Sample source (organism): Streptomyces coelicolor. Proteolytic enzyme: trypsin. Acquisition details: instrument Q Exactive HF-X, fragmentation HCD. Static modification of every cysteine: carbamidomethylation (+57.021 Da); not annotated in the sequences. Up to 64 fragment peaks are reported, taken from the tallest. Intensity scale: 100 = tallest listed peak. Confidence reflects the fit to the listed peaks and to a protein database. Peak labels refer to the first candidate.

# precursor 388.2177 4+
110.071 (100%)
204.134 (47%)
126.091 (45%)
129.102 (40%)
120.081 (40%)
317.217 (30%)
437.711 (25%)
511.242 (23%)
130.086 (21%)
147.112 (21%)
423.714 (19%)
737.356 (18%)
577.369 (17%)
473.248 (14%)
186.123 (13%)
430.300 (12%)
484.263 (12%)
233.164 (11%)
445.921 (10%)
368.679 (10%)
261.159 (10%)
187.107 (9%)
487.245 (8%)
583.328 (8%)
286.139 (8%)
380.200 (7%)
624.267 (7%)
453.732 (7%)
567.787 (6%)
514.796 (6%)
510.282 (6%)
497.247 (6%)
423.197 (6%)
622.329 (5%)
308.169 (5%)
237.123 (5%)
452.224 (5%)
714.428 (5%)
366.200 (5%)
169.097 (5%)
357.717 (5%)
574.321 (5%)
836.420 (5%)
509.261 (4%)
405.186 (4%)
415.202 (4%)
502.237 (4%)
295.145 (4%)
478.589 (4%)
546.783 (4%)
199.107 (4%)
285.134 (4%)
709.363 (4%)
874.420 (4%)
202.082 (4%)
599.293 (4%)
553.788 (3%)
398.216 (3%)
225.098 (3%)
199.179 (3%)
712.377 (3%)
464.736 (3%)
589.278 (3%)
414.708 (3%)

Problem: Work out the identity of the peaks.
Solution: H immonium 110.071, y2+ 204.134, K(ac)-NH3 immonium 126.091, y1-H2O+ 129.102, F immonium 120.081, y3+ 317.217, y1-NH3+ 130.086, y1+ 147.112, y5+ 577.369, y2-H2O+ 186.123, y4+ 430.300, y12+++ 484.263, internal-FI-CO 233.164, y11+++ 445.921, internal-FI 261.159, a2+ 187.107, b8++ 487.245, y10++ 583.328, internal-DK[+42.0106] 286.139, y9++ 514.796, internal-DK[+42.0106]H 423.197, internal-K[+42.0106]H 308.169, internal-HSNL 452.224, y6+ 714.428, y6++ 357.717, y10-H2O++ 574.321, b7+ 836.420, internal-HF 285.134, internal-SN 202.082, internal-LHF 398.216, internal-HS 225.098

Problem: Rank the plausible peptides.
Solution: VDK[+42.0106]HSNLHFIIGK (0.98)

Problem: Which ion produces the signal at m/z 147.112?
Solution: m/z 147.112 is due to y1+, that is, the last residue (K), charge 1+.

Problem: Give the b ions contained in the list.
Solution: b7 and b8.